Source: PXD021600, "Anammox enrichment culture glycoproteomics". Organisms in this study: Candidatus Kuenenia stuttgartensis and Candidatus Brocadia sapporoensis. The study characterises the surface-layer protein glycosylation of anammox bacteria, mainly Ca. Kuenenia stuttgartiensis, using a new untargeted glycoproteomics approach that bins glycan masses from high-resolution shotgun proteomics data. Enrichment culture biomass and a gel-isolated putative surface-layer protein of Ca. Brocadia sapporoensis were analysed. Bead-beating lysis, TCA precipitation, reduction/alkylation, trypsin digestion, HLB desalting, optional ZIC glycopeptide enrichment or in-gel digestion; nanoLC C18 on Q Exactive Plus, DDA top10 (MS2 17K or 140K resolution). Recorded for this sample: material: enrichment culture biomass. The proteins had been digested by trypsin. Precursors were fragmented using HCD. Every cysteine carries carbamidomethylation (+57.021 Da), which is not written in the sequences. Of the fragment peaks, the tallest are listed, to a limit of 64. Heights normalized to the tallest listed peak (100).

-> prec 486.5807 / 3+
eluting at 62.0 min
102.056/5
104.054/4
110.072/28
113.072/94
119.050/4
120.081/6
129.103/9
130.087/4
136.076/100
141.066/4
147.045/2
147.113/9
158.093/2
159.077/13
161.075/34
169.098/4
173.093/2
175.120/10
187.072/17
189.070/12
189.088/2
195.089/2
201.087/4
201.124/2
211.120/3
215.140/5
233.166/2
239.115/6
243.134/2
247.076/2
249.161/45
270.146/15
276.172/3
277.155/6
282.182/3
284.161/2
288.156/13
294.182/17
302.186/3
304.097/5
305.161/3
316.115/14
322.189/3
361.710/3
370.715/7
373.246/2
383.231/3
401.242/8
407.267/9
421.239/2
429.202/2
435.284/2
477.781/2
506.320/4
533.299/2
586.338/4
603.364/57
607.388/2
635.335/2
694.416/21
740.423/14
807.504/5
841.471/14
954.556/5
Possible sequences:
  GMDAELTHPAIFR [0.99]
Molecular formula: C64H100N18O19S; Calculated monoisotopic mass: 1456.7133 Da; Error: +4.8 ppm; Backbone bonds with an ion: 8 of 12; Source protein: Putative PQQ biosynthesis protein C (pqqC, Q1PYI1); Location: 91-103; Species: Kuenenia stuttgartiensis; Observed mass: 1456.720 Da; Order not fixed by the main ion series: G1-M2, A4-E5, P9-I11
What each peak is: immonium E = 102.056, immonium M = 104.054, immonium H = 110.072, immonium F = 120.081, y(1)-NH3+ = 158.093, a(2)+ = 161.075, y(1)+ = 175.120, b(2)+ = 189.070, internal PAI = 282.182, y(5)++ = 302.186, b(3)+ = 304.097, y(2)-NH3+ = 305.161, internal DAE = 316.115, y(2)+ = 322.189, y(6)++ = 370.715, y(7)++ = 421.239, internal DAEL = 429.202, y(8)++ = 477.781, y(9)-H2O++ = 533.299, y(5)-NH3+ = 586.338, y(5)+ = 603.364, y(11)++ = 635.335, y(6)+ = 740.423, y(7)+ = 841.471, y(8)+ = 954.556
Likely also present: YLSTVLFK [z=2] - y(1)+ = 147.113, b(2)+ = 277.155, y(2)+ = 294.182, y(3)+ = 407.267, y(5)+ = 607.388, y(6)+ = 694.416, y(7)+ = 807.504